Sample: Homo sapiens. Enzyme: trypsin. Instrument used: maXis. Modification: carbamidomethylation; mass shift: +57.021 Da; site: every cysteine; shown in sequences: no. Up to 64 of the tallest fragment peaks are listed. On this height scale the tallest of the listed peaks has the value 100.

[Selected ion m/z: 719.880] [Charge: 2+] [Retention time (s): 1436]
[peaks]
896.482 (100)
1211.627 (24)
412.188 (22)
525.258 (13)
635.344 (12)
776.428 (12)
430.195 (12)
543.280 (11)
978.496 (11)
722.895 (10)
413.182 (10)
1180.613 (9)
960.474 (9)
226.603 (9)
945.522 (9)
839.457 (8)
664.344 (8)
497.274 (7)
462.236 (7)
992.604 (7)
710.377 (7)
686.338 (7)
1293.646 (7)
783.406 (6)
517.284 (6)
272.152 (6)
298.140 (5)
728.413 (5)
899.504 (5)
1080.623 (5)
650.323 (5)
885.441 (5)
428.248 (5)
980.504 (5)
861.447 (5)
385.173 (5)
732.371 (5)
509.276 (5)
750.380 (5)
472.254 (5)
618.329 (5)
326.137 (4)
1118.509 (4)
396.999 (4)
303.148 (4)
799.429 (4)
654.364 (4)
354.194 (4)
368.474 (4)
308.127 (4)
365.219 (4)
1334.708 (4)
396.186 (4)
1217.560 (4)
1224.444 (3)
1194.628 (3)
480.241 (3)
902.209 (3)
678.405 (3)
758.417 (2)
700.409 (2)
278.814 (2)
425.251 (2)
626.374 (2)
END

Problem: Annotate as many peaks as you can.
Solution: 472.254: y4 | 686.338: y6 +VD | 799.429: y7 +L | 896.482: y8 +P | 1211.627: y11 +DSL | 430.195: b4 | 543.280: b5 +L | 326.137: b3-NH3 | 412.188: b4-H2O | 525.258: b5-H2O

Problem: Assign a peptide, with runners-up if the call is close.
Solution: NLDSLPLVDTHSK
Probability correct: 0.99